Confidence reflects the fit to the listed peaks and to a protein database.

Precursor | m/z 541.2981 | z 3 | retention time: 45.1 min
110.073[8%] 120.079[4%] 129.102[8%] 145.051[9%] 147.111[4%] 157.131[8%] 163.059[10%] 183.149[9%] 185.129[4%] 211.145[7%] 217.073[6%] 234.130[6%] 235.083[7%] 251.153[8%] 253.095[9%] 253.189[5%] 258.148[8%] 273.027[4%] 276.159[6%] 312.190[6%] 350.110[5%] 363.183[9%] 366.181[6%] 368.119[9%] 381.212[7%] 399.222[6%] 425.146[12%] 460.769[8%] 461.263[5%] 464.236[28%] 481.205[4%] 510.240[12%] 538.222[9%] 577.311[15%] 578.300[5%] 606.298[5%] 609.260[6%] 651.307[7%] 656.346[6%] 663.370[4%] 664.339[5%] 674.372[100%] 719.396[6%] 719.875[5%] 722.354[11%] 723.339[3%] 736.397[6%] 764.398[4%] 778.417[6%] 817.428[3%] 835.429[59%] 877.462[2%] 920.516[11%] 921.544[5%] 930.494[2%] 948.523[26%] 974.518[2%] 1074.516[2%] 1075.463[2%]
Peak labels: y1 +K (147.11) | y2 +E (276.16) | y3 +S (363.18) | y4 +T (464.24) | y5 +I (577.31) | y6 +P (674.37) | y10 (1074.52) | y11++ +H (606.30) | y13++ +IL (719.40) | b2 +AL (185.13) | b6 (663.37) | b7 +D (778.42) | b8 +G (835.43) | b9 +I (948.52) | y1-H2O (129.10) | y2-H2O (258.15) | b8-H2O (817.43) | b9-H2O (930.49) | a2 (157.13) | a9 (920.52) | int(IP-CO) (183.15) | int(IP) (211.15) | int(HD) (253.10) | int(PIT) (312.19) | int(HDD) (368.12) | int(PITS) (399.22) | int(LHDD) (481.21) | H immonium (110.07)
Likeliest peptide: ALILHDDGIPITSEK (99%)
PTMs: none; Molecular formula: C72H120N18O24; Theoretical neutral mass: 1620.8723 Da; Precursor mass error: +0.1 ppm; Intensity explained: 66%; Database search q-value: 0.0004; Observed mass: 1620.872 Da; Cleavage: one end was not made by the enzyme; Order not fixed by the main ion series: A1-L2

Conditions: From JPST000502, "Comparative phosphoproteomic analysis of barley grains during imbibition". Proteins were proteolysed with trypsin. The peptides were measured on TripleTOF 5600.